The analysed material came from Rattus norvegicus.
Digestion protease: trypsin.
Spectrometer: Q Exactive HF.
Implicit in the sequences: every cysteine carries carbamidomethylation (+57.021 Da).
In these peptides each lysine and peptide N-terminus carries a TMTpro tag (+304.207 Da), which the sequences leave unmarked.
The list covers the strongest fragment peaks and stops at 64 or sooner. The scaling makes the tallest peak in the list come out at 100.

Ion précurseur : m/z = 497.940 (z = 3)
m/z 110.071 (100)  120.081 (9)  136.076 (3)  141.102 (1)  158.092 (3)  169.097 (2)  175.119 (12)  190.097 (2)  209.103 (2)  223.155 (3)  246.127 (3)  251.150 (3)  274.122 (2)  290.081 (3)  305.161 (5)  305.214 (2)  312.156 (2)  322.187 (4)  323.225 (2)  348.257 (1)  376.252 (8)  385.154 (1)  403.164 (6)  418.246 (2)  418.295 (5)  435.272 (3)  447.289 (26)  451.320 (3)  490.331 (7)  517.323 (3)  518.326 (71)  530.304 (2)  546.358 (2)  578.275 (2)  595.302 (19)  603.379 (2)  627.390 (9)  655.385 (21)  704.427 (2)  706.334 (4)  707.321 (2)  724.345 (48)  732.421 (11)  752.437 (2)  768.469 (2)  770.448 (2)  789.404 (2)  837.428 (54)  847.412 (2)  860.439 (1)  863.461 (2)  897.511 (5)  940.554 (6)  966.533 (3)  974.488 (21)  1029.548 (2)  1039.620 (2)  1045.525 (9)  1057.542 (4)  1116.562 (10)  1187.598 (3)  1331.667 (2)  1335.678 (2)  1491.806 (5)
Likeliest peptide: AAAHLECIFR, 99%
Modified residues: only the fixed ones
Molecular formula: C60[13C]7H107N17[15N]2O17S
Calculated monoisotopic mass: 1490.7989 Da
Share of listed intensity explained: 88%
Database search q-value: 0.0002
Taxon: Rattus norvegicus
Observed mass: 1490.798 Da
Order not fixed by the main ion series: none
Assignments:
110.07 imm. H
518.33 b(3)+
837.43 y(6)+
724.35 y(5)+
447.29 b(2)+
655.39 b(4)+
974.49 y(7)+
595.30 y(4)+
175.12 y(1)+
1116.56 y(9)+
120.08 imm. F
627.39 a(4)+
1045.53 y(8)+
376.25 b(1)+
490.33 a(3)+
403.16 internal LEC
1491.81 parent+
305.16 y(2)-NH3+
897.51 b(6)+
706.33 y(5)-H2O+
322.19 y(2)+
1057.54 b(7)+
435.27 y(3)+
290.08 internal EC
158.09 y(1)-NH3+
251.15 internal HL
223.16 internal HL-CO
246.13 internal CI-CO
768.47 b(5)+
305.21 cleaved tag
578.28 y(4)-NH3+
209.10 internal AH
707.32 y(5)-NH3+
418.25 y(3)-NH3+
1029.55 a(7)+
274.12 internal CI
348.26 a(1)+
385.15 internal LEC-H2O